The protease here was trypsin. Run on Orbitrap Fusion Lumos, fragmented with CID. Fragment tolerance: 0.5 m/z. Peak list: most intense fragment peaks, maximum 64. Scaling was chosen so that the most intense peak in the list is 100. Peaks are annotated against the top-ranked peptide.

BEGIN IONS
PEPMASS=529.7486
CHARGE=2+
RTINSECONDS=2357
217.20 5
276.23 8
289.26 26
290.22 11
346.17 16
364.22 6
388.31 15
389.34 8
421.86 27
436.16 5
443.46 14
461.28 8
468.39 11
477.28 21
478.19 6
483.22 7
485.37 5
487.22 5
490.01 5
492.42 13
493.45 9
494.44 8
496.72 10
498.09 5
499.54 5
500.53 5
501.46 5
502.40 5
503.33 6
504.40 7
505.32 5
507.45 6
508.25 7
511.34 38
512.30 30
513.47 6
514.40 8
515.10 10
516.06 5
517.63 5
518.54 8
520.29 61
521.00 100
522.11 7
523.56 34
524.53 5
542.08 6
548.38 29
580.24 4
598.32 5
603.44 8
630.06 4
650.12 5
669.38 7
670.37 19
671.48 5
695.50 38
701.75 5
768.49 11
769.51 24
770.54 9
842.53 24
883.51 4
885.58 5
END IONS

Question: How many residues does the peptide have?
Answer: It has 9 residues.

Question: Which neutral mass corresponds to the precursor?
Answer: Taking the proton mass 1.00728 off the m/z and then multiplying by 2 gives 1057.483 Da.

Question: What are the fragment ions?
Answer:
y2 +TR: 276.23
y4 +NA: 461.28
y5 +S: 548.38
y6 +F: 695.50
y7 +F: 842.53
y7(2+): 421.86
b2 +DT: 217.20
b3 +F: 364.22
b4 +F: 511.34
b5 +S: 598.32
b3-H2O: 346.17
b5-H2O: 580.24
precursor-H2O(2+): 521.00

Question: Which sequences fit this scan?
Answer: DTFFSNATR [firm]